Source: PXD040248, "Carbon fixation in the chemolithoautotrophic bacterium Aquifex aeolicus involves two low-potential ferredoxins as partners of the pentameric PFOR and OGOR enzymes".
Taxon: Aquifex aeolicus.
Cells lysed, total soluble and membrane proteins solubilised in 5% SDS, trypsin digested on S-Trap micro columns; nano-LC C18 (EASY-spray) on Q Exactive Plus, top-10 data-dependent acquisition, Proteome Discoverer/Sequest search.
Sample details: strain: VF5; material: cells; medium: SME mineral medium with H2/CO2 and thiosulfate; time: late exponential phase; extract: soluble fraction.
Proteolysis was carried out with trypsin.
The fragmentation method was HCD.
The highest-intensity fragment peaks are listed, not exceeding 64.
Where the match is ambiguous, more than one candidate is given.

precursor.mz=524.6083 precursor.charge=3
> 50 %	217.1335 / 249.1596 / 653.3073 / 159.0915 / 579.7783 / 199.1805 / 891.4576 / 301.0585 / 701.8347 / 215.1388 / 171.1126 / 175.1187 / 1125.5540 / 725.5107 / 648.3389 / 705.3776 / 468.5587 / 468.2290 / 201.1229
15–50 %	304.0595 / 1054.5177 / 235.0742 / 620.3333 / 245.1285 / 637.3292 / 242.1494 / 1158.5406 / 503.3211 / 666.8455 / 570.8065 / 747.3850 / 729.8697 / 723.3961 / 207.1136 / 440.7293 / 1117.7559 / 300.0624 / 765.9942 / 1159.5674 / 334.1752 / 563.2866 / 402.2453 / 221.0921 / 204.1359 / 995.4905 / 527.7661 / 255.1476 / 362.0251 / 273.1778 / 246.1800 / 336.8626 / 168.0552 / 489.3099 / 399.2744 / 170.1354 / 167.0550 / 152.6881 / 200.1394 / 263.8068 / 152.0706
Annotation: y2+ 246.1800; y4+ 503.3211; y6+ 705.3776; y7+ 891.4576; y8+ 1054.5177; y8++ 527.7661; y9+ 1125.5540; y9++ 563.2866; y11++ 648.3389; y12++ 729.8697; b3+ 334.1752; a2+ 249.1596; internal GIA 242.1494; Imm-W 159.0915
Candidate sequences:
1. IYGIAYWSDKEVK, almost certain, 99%
Theoretical neutral mass: 1570.8031 Da
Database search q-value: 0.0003